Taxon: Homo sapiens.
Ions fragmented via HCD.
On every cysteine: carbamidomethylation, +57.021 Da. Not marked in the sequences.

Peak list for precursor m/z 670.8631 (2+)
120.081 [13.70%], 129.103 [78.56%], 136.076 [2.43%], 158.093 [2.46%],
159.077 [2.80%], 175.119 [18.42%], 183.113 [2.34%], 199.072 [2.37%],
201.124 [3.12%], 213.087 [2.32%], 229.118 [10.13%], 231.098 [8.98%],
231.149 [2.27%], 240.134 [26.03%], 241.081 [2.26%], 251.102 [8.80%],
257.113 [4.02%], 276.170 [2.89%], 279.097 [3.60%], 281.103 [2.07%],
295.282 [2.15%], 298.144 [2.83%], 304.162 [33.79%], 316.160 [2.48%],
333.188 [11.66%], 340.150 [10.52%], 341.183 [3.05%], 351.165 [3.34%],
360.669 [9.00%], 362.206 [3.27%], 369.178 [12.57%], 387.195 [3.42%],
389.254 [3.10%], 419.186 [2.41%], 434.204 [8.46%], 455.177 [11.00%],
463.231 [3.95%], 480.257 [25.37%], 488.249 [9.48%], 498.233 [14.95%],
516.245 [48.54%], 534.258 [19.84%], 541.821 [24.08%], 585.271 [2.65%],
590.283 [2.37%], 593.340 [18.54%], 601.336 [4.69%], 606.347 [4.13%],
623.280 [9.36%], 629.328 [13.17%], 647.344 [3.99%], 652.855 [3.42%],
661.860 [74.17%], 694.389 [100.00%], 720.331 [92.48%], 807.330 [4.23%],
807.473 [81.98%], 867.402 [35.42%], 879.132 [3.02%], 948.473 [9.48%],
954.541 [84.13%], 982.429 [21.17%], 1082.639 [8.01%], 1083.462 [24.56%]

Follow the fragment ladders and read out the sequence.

The precursor appears at m/z 670.8631 with charge 2+; its neutral mass is 1339.712 Da.

Reading the y ions from the C-terminus, with water plus a proton (19.018) as the start:
y1 175.119: +156.101 = R
y2 276.170: +101.051 = T
y3 333.188: +57.018 = G
y4 480.257: +147.069 = F
y5 593.340: +113.083 = L/I
y6 694.389: +101.049 = T
y7 807.473: +113.084 = L/I
y8 954.541: +147.068 = F
y9 1082.639: +128.098 = K
Delta mass, final y ion to intact peptide (MH+): 258.08 = perhaps E + E

We read the b series from the N-terminus, starting from a proton (1.007):
b? 534.258: +533.251 = a gap of unknown composition
b? 647.344: +113.086 = L/I

Putting the steps together: [258.08]KFLTLFGTR. This is not a full sequence. L is written for L/I.

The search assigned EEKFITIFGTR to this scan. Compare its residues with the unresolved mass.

258.08: EE, 258.085 by calculation
The whole peptide comes to 1339.714 Da, against 1339.712 measured.

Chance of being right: 0.99
Fragment ions: {"y1": 175.119, "y2": 276.170, "y3": 333.188, "y4": 480.257, "y5": 593.340, "y6": 694.389, "y7": 807.473, "y8": 954.541, "y9": 1082.639, "y9²⁺": 541.821, "y10²⁺": 606.347, "b4": 534.258, "b5": 647.344, "y1-NH3": 158.093, "y3-NH3": 316.160, "y4-NH3": 463.231, "b2-H2O": 241.081, "b3-H2O": 369.178, "b4-H2O": 516.245, "b5-H2O": 629.328, "a2": 231.098, "parent-H2O²⁺": 661.860, "internal-GT": 159.077, "internal-FIT": 362.206, "internal-KFI": 389.254, "immonium F": 120.081}